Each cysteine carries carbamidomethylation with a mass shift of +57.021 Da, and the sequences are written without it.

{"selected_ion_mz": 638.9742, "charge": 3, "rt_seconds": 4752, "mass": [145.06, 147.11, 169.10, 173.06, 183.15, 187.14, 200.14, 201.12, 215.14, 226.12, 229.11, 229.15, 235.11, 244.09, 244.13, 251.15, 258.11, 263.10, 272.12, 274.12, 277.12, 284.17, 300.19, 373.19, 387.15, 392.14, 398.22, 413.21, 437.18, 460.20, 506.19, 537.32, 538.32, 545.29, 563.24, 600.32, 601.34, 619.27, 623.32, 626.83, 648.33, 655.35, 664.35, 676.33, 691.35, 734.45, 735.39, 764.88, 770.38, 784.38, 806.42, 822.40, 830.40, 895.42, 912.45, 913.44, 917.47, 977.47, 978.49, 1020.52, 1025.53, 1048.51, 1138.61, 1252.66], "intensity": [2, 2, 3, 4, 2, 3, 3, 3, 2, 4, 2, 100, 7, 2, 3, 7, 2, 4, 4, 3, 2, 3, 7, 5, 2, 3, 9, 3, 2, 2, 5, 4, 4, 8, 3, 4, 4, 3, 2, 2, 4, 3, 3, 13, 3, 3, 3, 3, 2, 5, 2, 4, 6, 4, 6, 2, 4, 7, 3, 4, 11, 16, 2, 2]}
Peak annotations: y1 +K 147.11, y2 +H 284.17, y3 +E 413.21, y5 +LE 655.35, y6 +E 784.38, y7 +Q 912.45, y8 +L 1025.53, y9 +I 1138.61, y10 +N 1252.66, y10 2+ 626.83, y11 2+ +E 691.35, y12 2+ +F 764.88, y13 2+ +D 822.40, b2 +DG 173.06, b3 +V 272.12, b4 +D 387.15, y7-NH3 895.42, a2 145.06, a3 244.13
Assignment: DGVDFENILQELEEHK (confident)
Monoisotopic mass: 1913.9007 Da
Mass error: +0.0 ppm
Explained intensity: 19%
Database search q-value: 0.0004
Measured neutral mass: 1913.901 Da
Residues the ladder does not order: D1-G2, L12-E13

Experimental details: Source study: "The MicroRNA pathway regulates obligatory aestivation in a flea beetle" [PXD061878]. Taxon: Psylliodes chrysocephalus. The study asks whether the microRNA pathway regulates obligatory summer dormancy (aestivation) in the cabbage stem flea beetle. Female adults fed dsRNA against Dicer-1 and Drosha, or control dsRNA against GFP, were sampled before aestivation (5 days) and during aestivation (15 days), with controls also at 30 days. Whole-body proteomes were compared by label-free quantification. Conditions of this sample: material: whole body, adult females (pool of 4). The proteins had been digested by trypsin. Precursors were fragmented using HCD; instrument: Q Exactive.